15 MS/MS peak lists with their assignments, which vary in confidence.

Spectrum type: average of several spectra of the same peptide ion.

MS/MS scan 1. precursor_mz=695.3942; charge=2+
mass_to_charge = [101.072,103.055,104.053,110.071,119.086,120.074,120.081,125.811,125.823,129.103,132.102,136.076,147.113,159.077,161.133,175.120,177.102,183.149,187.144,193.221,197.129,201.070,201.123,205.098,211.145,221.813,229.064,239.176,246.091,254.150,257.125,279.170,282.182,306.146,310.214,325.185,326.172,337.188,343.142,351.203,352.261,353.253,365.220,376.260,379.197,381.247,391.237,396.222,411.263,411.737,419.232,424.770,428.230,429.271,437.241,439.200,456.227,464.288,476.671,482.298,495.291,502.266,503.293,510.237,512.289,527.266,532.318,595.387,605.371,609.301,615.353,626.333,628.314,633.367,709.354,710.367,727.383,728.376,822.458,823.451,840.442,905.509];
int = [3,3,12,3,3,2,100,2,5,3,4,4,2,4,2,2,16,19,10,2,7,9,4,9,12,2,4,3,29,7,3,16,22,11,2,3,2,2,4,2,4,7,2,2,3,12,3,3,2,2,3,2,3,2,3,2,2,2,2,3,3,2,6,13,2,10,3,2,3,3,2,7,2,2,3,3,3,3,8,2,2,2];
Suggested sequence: MNPIAVTLLTGFL - 99%
Bonds covered: 9 of 12 | Organism: Escherichia coli
Peak assignments: y1 132.10 | y2 279.17 | y4 437.24 | b2 246.09 | b3 343.14 | b4 456.23 | b5 527.27 | b6 626.33 | b7 727.38 | y4-H2O 419.23 | y5-H2O 532.32 | b2-NH3 229.06 | b4-NH3 439.20 | b5-NH3 510.24 | b6-NH3 609.30 | b8-H2O 822.46 | a4 428.23 | internal-TG 159.08 | internal-GF-CO 177.10 | internal-PI-CO 183.15 | internal-VT 201.12 | internal-GF 205.10 | internal-PI 211.15 | internal-PIA 282.18 | internal-TGF 306.15 | internal-NPI 325.19 | internal-PIAV 381.25 | internal-NPIA 396.22 | internal-TLLT 429.27 | internal-PIAVT 482.30 | internal-PIAVTL 595.39 | imm(M) 104.05 | imm(F) 120.08 | b7+i 728.38 | b8-H2O+i 823.45

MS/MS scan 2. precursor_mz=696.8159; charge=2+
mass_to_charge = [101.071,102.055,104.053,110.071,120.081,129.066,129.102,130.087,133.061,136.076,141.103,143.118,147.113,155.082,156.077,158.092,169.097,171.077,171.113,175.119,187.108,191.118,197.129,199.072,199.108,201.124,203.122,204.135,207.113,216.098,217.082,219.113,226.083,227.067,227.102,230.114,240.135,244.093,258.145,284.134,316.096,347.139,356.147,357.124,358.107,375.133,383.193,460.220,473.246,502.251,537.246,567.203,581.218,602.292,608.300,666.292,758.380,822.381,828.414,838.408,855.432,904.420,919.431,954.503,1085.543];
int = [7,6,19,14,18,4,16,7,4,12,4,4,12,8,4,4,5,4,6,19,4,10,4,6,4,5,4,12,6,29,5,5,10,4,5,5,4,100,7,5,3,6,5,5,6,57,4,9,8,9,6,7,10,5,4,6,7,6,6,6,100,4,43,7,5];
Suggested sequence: NEMVPGVEGGM[+15.9949]TR - 99%
Bonds covered: 7 of 12 | Organism: Escherichia coli
Peak assignments: y1 175.12 | y5 537.25 | y6 666.29 | y8 822.38 | y9 919.43 | y9²⁺ 460.22 | b2 244.09 | b3 375.13 | y1-NH3 158.09 | y5-CH4SO 473.25 | y6-CH4SO 602.29 | y8-CH4SO 758.38 | y9-CH4SO 855.43 | y10-CH4SO 954.50 | y11-CH4SO 1085.54 | b2-H2O 226.08 | b2-NH3 227.07 | b3-H2O 357.12 | b3-NH3 358.11 | a2 216.10 | a3 347.14 | internal-PG 155.08 | internal-VP 197.13 | internal-PGVE 383.19 | imm(E) 102.06 | imm(M) 104.05

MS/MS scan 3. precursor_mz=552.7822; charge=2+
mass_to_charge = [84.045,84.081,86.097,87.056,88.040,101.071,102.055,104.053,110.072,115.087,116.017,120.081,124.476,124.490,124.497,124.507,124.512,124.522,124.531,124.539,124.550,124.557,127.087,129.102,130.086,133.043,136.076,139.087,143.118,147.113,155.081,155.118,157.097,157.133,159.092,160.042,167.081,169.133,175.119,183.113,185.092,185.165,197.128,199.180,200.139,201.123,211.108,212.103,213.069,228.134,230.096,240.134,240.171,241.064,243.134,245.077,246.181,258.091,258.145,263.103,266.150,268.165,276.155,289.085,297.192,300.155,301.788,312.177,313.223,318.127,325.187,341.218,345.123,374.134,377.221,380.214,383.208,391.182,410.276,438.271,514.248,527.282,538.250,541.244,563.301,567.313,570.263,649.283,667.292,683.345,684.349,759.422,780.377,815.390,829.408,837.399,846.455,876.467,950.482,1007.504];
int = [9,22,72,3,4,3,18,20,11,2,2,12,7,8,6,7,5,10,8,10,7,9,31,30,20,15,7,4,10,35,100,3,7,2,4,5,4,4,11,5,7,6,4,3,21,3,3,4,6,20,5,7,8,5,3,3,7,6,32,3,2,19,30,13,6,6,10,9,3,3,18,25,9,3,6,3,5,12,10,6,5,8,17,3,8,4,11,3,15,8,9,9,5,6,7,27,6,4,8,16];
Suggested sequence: PGLGIEFDEK - 99%
Bonds covered: 9 of 9 | Organism: Escherichia coli
Peak assignments: y1 147.11 | y2 276.16 | y3 391.18 | y4 538.25 | y5 667.29 | y6 780.38 | y7 837.40 | y8 950.48 | y9 1007.50 | b2 155.08 | b3 268.17 | b4 325.19 | b5 438.27 | b6 567.31 | b8 829.41 | y1-H2O 129.10 | y1-NH3 130.09 | y2-H2O 258.15 | y5-H2O 649.28 | a2 127.09 | a3 240.17 | a4 297.19 | a5 410.28 | internal-GLG 228.13 | internal-IE 243.13 | internal-DE 245.08 | internal-FD 263.10 | internal-GIE 300.16 | internal-GLGI 341.22 | imm(E-H2O) 84.05 | imm(K-NH3) 84.08 | imm(L/I) 86.10 | imm(D) 88.04 | imm(E) 102.06 | imm(F) 120.08

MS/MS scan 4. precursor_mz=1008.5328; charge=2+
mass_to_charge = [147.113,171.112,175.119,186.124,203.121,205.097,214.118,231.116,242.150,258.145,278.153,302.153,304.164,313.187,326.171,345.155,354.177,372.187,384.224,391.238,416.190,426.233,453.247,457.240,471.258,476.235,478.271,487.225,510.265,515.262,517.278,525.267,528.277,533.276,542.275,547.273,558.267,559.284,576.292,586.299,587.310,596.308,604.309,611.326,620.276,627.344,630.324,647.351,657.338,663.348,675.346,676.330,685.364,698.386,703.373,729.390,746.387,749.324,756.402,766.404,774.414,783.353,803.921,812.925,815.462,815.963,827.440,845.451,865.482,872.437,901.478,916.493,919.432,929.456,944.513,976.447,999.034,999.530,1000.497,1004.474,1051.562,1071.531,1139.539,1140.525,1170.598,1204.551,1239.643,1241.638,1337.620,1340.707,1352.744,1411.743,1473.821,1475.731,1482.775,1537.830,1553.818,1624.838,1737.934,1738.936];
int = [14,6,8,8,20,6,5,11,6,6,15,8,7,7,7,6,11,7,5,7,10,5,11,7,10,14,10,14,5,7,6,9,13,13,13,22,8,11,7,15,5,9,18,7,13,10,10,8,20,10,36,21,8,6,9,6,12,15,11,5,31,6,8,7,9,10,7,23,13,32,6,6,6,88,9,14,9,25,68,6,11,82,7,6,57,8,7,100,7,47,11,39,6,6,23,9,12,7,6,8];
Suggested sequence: NVGDRPLLWSTLGQ[+0.9840]SLMK - 80%; alternatively N[+0.9840]VGDRPLLWSTLGQSLMK - 10%
The site of the modification is ambiguous.
Organism: Escherichia coli
Peak assignments (top candidate): y1 147.11 | y2 278.15 | y3 391.24 | y4 478.27 | y10²⁺ 576.29 | y14²⁺ 815.96 | b2 214.12 | b5 542.28 | b8 865.48 | b9 1051.56 | b11 1239.64 | b12 1352.74 | b16 1738.94 | y13-NH3²⁺ 729.39 | b9-H2O²⁺ 517.28 | b11-H2O²⁺ 611.33 | a2 186.12 | precursor-H2O²⁺ 999.53

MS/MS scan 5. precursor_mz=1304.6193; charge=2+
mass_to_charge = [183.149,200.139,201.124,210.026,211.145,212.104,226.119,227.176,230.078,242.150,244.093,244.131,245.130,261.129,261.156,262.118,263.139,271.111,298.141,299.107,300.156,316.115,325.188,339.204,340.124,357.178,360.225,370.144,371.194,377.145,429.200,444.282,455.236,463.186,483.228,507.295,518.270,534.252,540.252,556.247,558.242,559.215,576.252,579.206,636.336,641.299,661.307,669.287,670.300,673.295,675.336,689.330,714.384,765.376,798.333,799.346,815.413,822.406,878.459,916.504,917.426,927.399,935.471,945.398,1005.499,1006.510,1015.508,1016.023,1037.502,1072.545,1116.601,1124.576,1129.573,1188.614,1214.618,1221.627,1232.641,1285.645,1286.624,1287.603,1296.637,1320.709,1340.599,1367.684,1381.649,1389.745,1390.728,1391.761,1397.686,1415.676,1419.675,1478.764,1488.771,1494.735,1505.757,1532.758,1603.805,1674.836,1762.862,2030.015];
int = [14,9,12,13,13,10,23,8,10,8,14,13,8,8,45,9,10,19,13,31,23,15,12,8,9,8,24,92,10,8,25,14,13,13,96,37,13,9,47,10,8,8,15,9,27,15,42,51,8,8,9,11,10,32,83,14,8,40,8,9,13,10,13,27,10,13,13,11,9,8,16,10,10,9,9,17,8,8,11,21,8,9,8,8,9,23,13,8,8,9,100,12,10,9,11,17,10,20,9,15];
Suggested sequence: NDFSDIELAAIPFNTLADHYGER - 90%
Bonds covered: 9 of 22
Peak assignments: y5 661.31 | y12 1419.68 | y13 1532.76 | y14 1603.81 | y15 1674.84 | y18 2030.02 | y18²⁺ 1015.51 | b2 230.08 | b3 377.15 | b5 579.21 | b12 1286.62 | y18-H2O²⁺ 1006.51 | b13-H2O 1415.68 | y18²⁺+i 1016.02

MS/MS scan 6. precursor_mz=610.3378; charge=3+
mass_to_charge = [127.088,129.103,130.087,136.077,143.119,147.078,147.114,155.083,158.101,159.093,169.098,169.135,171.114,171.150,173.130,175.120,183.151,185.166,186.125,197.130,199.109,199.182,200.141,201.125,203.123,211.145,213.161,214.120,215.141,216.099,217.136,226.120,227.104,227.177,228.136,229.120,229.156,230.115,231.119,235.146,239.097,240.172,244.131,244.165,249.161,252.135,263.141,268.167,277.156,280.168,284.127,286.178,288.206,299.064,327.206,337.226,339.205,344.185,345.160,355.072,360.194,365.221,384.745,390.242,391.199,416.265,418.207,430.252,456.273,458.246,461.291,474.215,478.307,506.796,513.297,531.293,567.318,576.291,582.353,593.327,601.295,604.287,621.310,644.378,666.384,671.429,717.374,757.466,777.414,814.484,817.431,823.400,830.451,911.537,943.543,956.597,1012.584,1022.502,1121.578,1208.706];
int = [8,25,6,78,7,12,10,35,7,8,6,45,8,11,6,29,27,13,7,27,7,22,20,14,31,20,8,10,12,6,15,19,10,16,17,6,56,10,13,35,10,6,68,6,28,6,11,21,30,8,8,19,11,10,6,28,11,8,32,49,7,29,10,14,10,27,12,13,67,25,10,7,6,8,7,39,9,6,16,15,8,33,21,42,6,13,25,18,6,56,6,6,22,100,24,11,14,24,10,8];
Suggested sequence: MVNIYPVTPGLIDQLR - 99%
Bonds covered: 13 of 15 | Organism: Escherichia coli
Peak assignments: y1 175.12 | y2 288.21 | y3 416.27 | y4 531.29 | y5 644.38 | y6 757.47 | y7 814.48 | y8 911.54 | y8²⁺ 456.27 | y9 1012.58 | y9²⁺ 506.80 | y11 1208.71 | b2 231.12 | b3 345.16 | b4 458.25 | b5 621.31 | b7 817.43 | b5-NH3 604.29 | a2 203.12 | a4 430.25 | internal-PGL 268.17 | internal-VNI 327.21 | internal-YPV 360.19 | internal-NIY 391.20 | imm(Y) 136.08

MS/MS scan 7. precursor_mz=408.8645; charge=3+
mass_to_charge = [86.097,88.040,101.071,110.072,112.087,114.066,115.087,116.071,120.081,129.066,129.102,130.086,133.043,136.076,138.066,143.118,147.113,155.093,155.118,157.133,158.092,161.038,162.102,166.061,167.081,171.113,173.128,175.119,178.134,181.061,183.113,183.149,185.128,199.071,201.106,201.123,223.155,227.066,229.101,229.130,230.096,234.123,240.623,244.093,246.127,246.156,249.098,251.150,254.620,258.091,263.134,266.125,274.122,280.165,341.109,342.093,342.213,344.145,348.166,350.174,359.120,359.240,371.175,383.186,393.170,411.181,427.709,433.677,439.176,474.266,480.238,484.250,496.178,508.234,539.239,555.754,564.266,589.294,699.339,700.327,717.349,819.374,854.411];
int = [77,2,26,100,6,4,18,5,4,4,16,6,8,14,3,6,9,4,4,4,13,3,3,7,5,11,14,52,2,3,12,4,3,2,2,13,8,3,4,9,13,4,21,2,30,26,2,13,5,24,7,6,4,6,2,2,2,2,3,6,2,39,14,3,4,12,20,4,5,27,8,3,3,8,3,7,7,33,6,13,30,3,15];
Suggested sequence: PC[+57.0215]LHQDDLAR - 99%
Bonds covered: 9 of 9 | Organism: Escherichia coli
Peak assignments: y1 175.12 | y2 246.16 | y3 359.24 | y4 474.27 | y5 589.29 | y6 717.35 | y7 854.41 | y7²⁺ 427.71 | y8²⁺ 484.25 | y9²⁺ 564.27 | b2 258.09 | b3 371.18 | b4 508.23 | b4²⁺ 254.62 | b7²⁺ 433.68 | y1-NH3 158.09 | y2-NH3 229.13 | y3-NH3 342.21 | y6-H2O 699.34 | y6-NH3 700.33 | y6-H2O²⁺ 350.17 | y9-NH3²⁺ 555.75 | a2 230.10 | a4 480.24 | internal-LA-CO 157.13 | internal-LA 185.13 | internal-LH-CO 223.16 | internal-QD 244.09 | internal-C[+57.0215]L-CO 246.13 | internal-LH 251.15 | internal-HQ 266.13 | internal-C[+57.0215]L 274.12 | internal-DDL 344.15 | internal-QDD 359.12 | internal-C[+57.0215]LH 411.18 | internal-HQDD 496.18 | internal-C[+57.0215]LHQ 539.24 | imm(L/I) 86.10 | imm(D) 88.04 | imm(Q) 101.07 | imm(H) 110.07 | imm(R-NH3) 112.09 | imm(C(cam)) 133.04

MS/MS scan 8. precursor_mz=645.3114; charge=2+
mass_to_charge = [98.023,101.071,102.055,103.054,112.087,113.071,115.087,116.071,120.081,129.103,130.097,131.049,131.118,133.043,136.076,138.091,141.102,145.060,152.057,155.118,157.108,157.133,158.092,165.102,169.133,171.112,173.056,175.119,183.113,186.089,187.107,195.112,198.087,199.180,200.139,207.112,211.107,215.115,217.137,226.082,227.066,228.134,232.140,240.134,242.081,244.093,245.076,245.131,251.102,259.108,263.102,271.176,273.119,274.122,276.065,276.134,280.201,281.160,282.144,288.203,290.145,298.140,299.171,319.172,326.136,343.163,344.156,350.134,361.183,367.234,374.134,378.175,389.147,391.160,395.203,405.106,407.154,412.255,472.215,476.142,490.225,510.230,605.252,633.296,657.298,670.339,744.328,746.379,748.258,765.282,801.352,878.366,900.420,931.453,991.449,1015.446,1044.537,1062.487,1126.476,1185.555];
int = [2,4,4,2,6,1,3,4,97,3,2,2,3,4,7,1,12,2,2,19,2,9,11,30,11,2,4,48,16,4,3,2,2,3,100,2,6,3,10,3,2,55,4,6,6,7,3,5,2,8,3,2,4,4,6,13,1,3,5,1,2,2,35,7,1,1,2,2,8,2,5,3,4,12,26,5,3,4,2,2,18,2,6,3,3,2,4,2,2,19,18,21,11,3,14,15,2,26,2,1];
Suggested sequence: NIALLC[+57.0215]DEADR - 99%
Bonds covered: 9 of 10
Peak assignments: y1 175.12 | y2 290.15 | y3 361.18 | y4 490.23 | y5 605.25 | y6 765.28 | y7 878.37 | y8 991.45 | y9 1062.49 | b2 228.13 | b3 299.17 | b4 412.26 | y1-H2O 157.11 | y1-NH3 158.09 | y2-NH3 273.12 | y3-NH3 344.16 | y4-H2O 472.22 | y6-NH3 748.26 | b2-NH3 211.11 | b3-H2O 281.16 | b3-NH3 282.14 | a2 200.14 | a3 271.18 | internal-DE-H2O 227.07 | internal-DE 245.08 | internal-LC[+57.0215] 274.12 | internal-C[+57.0215]D 276.07 | internal-LC[+57.0215]D 389.15 | internal-C[+57.0215]DE 405.11 | internal-C[+57.0215]DEA 476.14 | imm(E) 102.06 | imm(R-NH3) 112.09 | imm(C(cam)) 133.04

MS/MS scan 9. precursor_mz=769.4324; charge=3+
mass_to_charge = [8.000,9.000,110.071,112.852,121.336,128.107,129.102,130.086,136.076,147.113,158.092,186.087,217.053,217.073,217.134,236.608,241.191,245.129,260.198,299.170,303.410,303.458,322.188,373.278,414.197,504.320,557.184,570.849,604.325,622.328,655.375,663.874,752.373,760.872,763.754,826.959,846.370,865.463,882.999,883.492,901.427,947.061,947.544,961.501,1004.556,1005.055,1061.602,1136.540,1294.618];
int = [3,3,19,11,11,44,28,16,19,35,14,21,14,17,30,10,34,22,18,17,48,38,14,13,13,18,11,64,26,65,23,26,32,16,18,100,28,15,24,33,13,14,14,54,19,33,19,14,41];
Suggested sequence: NALDKIPLDADLRAAIELAQR - 90%
Bonds covered: 7 of 20 | Organism: Escherichia coli
Peak assignments: y10²⁺ 570.85 | y12²⁺ 663.87 | y16²⁺ 883.00 | y18²⁺ 1004.56 | b2 186.09 | b3 299.17 | b4 414.20 | b6 655.38 | a2 158.09 | precursor-NH3³⁺ 763.75 | y16²⁺+i 883.49 | y18²⁺+i 1005.06

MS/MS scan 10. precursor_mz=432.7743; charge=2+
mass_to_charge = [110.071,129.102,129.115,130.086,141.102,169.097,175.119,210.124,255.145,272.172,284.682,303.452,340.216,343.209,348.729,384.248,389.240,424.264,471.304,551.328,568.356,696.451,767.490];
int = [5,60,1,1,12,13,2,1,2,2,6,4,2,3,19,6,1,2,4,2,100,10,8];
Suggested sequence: PAKPKAPR - 99%
Bonds covered: 7 of 7 | Organism: Escherichia coli
Peak assignments: y1 175.12 | y2 272.17 | y3 343.21 | y4 471.30 | y5 568.36 | y5²⁺ 284.68 | y6 696.45 | y6²⁺ 348.73 | y7 767.49 | y7²⁺ 384.25 | b2 169.10 | y2-NH3 255.15 | y5-NH3 551.33 | y6-NH3²⁺ 340.22 | a2 141.10 | precursor-NH3²⁺ 424.26 | imm(R) 129.12

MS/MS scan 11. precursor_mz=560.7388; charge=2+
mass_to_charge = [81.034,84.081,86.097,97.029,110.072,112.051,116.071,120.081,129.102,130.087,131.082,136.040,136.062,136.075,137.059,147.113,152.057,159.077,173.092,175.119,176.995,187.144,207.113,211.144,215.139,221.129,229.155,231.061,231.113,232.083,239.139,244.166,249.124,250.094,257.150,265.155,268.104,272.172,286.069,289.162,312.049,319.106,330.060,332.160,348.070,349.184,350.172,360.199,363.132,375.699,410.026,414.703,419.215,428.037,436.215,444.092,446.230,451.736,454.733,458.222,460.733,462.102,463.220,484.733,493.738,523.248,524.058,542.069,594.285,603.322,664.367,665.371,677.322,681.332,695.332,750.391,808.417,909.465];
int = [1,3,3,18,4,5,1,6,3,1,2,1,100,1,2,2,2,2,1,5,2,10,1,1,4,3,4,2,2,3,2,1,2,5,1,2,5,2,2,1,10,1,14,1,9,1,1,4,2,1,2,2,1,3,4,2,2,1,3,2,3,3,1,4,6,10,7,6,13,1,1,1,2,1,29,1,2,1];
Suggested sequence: MT[+79.9663]LTASSSSR - 99%
Bonds covered: 7 of 9 | Organism: Escherichia coli
Peak assignments: y1 175.12 | y3 349.18 | y4 436.22 | y5 523.25 | y6 594.29 | y7 695.33 | y8 808.42 | y3-NH3 332.16 | y7-H2O 677.32 | y9-H3PO4²⁺ 446.23 | imm(L/I) 86.10

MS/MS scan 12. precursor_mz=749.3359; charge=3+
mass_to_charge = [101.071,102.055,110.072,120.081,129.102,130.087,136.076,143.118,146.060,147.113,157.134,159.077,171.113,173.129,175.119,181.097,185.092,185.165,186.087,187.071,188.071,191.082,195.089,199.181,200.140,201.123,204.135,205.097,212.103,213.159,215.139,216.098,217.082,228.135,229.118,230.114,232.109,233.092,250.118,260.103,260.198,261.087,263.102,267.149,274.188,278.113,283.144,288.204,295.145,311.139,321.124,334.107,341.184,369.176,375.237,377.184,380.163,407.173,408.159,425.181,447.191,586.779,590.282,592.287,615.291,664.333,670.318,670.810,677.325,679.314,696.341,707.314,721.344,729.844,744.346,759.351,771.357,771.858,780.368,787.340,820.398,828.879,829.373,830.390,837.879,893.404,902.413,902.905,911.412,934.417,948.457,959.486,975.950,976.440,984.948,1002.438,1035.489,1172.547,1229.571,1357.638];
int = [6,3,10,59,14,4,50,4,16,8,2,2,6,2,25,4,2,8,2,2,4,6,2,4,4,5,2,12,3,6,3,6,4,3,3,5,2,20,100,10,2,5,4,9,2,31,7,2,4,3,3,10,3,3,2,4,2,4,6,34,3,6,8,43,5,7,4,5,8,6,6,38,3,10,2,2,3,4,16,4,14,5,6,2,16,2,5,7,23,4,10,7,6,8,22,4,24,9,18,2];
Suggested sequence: NYFFDTTQGHSQIN[+0.9840]GC[+57.0215]TVR - 99%
Bonds covered: 16 of 18 | Organism: Escherichia coli
Peak assignments: y1 175.12 | y2 274.19 | y3 375.24 | y5 592.29 | y6 707.31 | y7 820.40 | y8 948.46 | y9 1035.49 | y10 1172.55 | y10²⁺ 586.78 | y11 1229.57 | y11²⁺ 615.29 | y12 1357.64 | y12²⁺ 679.31 | y13²⁺ 729.84 | y14²⁺ 780.37 | y15²⁺ 837.88 | y16²⁺ 911.41 | y17²⁺ 984.95 | b2 278.11 | b3 425.18 | y12-H2O²⁺ 670.32 | y12-NH3²⁺ 670.81 | y14-H2O²⁺ 771.36 | y14-NH3²⁺ 771.86 | y15-H2O²⁺ 828.88 | y15-NH3²⁺ 829.37 | y16-H2O²⁺ 902.41 | y16-NH3²⁺ 902.91 | y17-H2O²⁺ 975.95 | y17-NH3²⁺ 976.44 | b2-H2O 260.10 | b2-NH3 261.09 | b3-H2O 407.17 | b3-NH3 408.16 | a2 250.12 | internal-TV-CO 173.13 | internal-QG 186.09 | internal-GH 195.09 | internal-TV 201.12 | internal-TQ-H2O 212.10 | internal-SQ 216.10 | internal-DT 217.08 | internal-IN[+0.9840] 229.12 | internal-TQ 230.11 | internal-FD 263.10 | internal-FF-CO 267.15 | internal-YF-CO 283.14 | internal-FF 295.15 | internal-YF 311.14 | imm(Q) 101.07 | imm(H) 110.07 | imm(F) 120.08 | imm(Y) 136.08

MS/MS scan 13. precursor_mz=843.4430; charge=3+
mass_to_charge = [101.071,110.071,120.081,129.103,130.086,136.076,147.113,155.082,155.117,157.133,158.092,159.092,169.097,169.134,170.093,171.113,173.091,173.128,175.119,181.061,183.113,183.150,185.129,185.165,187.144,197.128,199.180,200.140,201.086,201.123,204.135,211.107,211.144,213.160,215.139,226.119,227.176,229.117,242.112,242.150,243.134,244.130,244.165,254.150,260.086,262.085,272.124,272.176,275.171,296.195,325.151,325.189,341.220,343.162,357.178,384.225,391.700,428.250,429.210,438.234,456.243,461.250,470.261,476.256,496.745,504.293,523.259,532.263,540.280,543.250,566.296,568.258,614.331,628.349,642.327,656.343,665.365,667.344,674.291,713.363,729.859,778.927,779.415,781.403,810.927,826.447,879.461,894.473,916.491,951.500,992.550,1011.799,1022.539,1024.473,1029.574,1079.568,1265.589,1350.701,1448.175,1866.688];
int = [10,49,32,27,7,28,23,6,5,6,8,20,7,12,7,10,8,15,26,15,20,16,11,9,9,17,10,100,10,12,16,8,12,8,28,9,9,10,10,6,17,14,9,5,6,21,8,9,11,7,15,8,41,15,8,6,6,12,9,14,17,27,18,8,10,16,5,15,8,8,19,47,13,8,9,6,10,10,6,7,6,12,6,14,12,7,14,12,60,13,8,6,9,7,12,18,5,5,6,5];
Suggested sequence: PGVHIYNLGAGVGN[+0.9840]SVLDVVNAFSK - 99%
Bonds covered: 15 of 24 | Organism: Escherichia coli
Peak assignments: y1 147.11 | y5 566.30 | y6 665.37 | y8 879.46 | y9 992.55 | b2 155.08 | b3 254.15 | b5 504.29 | b6 667.34 | b7 781.40 | b8 894.47 | b9 951.50 | b9²⁺ 476.26 | b10 1022.54 | b11 1079.57 | b11²⁺ 540.28 | b14 1350.70 | y1-H2O 129.10 | y1-NH3 130.09 | internal-LGA 242.15 | internal-GN[+0.9840]S 260.09 | internal-VGN[+0.9840] 272.12 | internal-VVNA 384.23 | imm(H) 110.07 | imm(F) 120.08 | imm(Y) 136.08

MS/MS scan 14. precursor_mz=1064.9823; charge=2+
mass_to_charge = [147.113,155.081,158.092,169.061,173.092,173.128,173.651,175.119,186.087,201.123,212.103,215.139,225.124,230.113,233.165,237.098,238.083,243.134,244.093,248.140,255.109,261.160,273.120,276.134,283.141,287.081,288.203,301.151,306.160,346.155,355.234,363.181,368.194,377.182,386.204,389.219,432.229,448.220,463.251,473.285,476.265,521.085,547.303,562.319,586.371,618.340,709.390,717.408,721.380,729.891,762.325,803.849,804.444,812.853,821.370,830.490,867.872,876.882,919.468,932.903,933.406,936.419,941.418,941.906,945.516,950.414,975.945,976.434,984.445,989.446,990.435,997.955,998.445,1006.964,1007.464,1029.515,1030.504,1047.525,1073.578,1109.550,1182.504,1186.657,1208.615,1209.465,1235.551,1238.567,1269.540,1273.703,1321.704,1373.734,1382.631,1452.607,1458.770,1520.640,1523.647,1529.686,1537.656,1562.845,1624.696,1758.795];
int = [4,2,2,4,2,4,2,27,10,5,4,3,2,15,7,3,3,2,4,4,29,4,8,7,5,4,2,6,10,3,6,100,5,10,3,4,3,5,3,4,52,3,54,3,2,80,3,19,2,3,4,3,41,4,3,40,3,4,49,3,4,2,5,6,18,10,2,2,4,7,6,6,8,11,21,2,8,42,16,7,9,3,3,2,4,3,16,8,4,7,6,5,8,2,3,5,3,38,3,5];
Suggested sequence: NC[+57.0215]ATQFISC[+57.0215]QDSVAALGMR - 90%; alternatively NAC[+57.0215]TQFISC[+57.0215]QDSVAALGMR - 5%
The order of two neighbouring residues is in doubt.
Bonds covered: 10 of 18 | Organism: Escherichia coli
Peak assignments (top candidate): y1 175.12 | y2 306.16 | y3 363.18 | y4 476.27 | y5 547.30 | y6 618.34 | y7 717.41 | y8 804.44 | y9 919.47 | y10 1047.53 | y1-NH3 158.09 | y3-NH3 346.16 | y10-H2O 1029.52 | y10-NH3 1030.50 | internal-AT-H2O 155.08 | internal-AT 173.09 | internal-IS-CO 173.13 | internal-IS 201.12 | internal-TQ-H2O 212.10 | internal-TQ 230.11 | internal-FI-CO 233.17 | internal-QD 244.09 | internal-QF-CO 248.14 | internal-FI 261.16 | internal-QF 276.13 | internal-ATQ-H2O 283.14 | internal-ATQ 301.15 | internal-VAAL 355.23 | internal-TQF 377.18 | internal-QFI 389.22 | internal-ATQF 448.22

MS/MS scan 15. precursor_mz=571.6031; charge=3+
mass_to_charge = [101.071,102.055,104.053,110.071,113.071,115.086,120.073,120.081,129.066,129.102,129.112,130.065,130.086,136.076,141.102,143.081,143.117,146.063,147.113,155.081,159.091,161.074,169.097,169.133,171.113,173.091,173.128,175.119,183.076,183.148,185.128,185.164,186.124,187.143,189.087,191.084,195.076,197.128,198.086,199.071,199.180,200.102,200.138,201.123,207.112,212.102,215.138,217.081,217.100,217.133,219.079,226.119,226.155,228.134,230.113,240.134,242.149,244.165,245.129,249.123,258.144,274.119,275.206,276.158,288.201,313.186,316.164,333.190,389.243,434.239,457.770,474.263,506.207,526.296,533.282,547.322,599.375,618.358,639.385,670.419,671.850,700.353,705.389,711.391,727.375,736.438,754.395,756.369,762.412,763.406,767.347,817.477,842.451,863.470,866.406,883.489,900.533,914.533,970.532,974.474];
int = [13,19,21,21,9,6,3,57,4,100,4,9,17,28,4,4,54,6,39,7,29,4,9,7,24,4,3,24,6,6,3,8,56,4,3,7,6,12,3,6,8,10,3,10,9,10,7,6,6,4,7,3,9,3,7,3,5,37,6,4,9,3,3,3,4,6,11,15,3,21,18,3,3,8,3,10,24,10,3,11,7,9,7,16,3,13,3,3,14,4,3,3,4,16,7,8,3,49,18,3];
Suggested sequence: MSWTQSETGSAITWK - 99%
Bonds covered: 9 of 14 | Organism: Escherichia coli
Peak assignments: y1 147.11 | y2 333.19 | y3 434.24 | y4 547.32 | y5 618.36 | y6 705.39 | y7 762.41 | b2 219.08 | b4 506.21 | y1-H2O 129.10 | y1-NH3 130.09 | y2-NH3 316.16 | a2 191.08 | imm(Q) 101.07 | imm(E) 102.06 | imm(M) 104.05 | imm(W) 159.09 | y7+i 763.41

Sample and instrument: The sample is from Escherichia coli. Tandem mass spectra were obtained by HCD.